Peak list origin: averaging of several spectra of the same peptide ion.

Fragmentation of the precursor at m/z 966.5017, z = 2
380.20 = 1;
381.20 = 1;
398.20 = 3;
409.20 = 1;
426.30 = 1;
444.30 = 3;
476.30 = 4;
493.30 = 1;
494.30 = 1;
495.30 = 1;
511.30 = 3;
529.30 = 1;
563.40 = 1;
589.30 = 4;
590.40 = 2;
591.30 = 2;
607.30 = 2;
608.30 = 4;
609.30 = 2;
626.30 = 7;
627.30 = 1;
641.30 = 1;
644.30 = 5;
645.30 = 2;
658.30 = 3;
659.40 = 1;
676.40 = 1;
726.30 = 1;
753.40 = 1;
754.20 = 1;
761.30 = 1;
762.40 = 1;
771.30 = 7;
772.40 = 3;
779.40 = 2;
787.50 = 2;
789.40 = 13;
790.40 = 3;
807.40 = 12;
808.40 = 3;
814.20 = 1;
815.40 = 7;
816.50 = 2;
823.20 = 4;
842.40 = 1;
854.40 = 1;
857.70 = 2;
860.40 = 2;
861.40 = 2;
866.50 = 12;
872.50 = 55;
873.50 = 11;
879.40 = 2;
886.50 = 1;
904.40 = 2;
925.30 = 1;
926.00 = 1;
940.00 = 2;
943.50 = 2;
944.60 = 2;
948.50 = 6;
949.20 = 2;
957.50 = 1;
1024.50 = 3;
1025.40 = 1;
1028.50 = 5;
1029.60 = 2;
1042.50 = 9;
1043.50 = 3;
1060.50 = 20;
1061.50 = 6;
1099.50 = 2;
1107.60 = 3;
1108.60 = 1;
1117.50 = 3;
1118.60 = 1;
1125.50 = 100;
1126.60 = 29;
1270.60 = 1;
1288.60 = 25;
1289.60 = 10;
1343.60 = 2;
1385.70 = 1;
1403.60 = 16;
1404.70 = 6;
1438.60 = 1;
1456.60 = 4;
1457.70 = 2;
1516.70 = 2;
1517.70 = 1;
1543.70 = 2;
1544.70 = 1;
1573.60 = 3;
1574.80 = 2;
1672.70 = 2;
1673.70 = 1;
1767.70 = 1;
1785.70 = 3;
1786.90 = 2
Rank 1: SISAGLDYPGVGPELSELK (prob. 99%)
Formula: C86H138N20O30
Calculated monoisotopic mass: 1930.9888 Da
Intensity explained: 79%
Protein match: Tryptophan synthase (trp2, O13831)
Protein's organism: Schizosaccharomyces pombe
Assigned peaks: 398.20 = b5-18 | 476.30 = y4 | 511.30 = b6-18 | 589.30 = y5 | 590.40 = y5 13C | 626.30 = b7-18 | 627.30 = b7-18 13C | 644.30 = b7 | 645.30 = b7 13C | 787.50 = y15^2+ | 789.40 = b8-18 | 790.40 = b8-18 13C | 807.40 = b8 | 808.40 = b8 13C | 815.40 = y7 | 816.50 = y7 13C | 866.50 = y17^2+ | 872.50 = y8 | 873.50 = y8 13C | 943.50 = b10-18 | 1028.50 = y10 | 1029.60 = y10 13C | 1042.50 = b11-18 | 1060.50 = b11 | 1061.50 = b11 13C | 1107.60 = y11-18 | 1117.50 = b12 | 1118.60 = b12 13C | 1125.50 = y11 | 1126.60 = y11 13C | 1288.60 = y12 | 1289.60 = y12 13C | 1403.60 = y13 | 1404.70 = y13 13C | 1456.60 = b15 | 1457.70 = b15 13C | 1516.70 = y14 | 1517.70 = y14 13C | 1672.70 = b17 | 1673.70 = b17 13C | 1785.70 = b18

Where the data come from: The sample was prepared from Schizosaccharomyces pombe. Fragmentation | CID. Fragment m/z values are accurate only to about 0.5.